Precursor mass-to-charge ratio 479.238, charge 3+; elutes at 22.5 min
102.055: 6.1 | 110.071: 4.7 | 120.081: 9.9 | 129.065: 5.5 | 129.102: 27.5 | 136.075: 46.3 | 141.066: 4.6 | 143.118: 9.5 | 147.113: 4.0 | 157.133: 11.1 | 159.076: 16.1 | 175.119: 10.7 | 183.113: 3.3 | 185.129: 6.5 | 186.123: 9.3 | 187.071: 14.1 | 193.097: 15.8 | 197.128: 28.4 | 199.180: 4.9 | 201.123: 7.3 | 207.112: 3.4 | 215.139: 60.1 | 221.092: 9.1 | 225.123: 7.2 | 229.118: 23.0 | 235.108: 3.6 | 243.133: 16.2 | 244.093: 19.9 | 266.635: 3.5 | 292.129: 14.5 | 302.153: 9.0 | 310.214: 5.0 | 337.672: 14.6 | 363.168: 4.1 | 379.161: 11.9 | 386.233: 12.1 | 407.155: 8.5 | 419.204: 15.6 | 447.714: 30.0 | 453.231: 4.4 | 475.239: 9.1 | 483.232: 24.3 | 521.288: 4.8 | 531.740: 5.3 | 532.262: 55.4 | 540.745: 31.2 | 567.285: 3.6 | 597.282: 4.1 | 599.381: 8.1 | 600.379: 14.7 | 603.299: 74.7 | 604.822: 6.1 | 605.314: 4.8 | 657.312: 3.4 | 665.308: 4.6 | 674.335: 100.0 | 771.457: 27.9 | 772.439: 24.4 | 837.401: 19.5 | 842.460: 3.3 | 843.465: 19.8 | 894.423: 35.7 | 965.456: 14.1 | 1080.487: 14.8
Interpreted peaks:
175.119 y_1 +R
475.239 y_3 +HY
532.262 y_4 +G
266.635 y_4++
603.299 y_5 +A
302.153 y_5++
674.335 y_6 +A
337.672 y_6++
837.401 y_7 +Y
419.204 y_7++
894.423 y_8 +G
447.714 y_8++
965.456 y_9 +A
483.232 y_9++
1080.487 y_10 +D
540.745 y_10++
597.282 y_11++ +I
243.133 b_2 +EL
657.312 y_6-NH3
531.740 y_10-H2O++
225.123 b_2-H2O
453.231 b_4-H2O
102.055 a_1
215.139 a_2
129.065 internal AG
159.076 internal DA-CO
187.071 internal DA
193.097 internal GY-CO
201.123 internal ID-CO
207.112 internal YA-CO
221.092 internal GY
229.118 internal ID
235.108 internal YA
244.093 internal DAG
292.129 internal AGY
363.168 internal AGYA
407.155 internal DAGY
110.071 imm(H)
136.075 imm(Y)
Hits:
* ELIDAGYAAGHYR (almost certain, 99%)
Molecular formula: C64H94N18O20
Calculated mass: 1434.6892 Da
Share of listed intensity explained: 74%
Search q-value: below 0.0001
Protein match: Tetratricopeptide TPR_2 repeat protein (Amuc_1716, B2UMH8)
Protein positions: 125-137
Measured neutral mass: 1434.692 Da
Residues whose order the peaks leave open: E1-L2, H11-Y12

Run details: The sample was taken from Akkermansia muciniphila ATCC BAA-835. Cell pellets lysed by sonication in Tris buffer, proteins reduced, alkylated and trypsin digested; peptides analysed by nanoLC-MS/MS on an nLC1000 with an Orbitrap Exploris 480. The sample: strain: MucT (ATCC BAA-835); material: cells; medium: basal medium; treatment: vehicle control; time: 21 h. Enzyme: trypsin. Mass spectrometer Orbitrap Exploris 480, fragmentation HCD.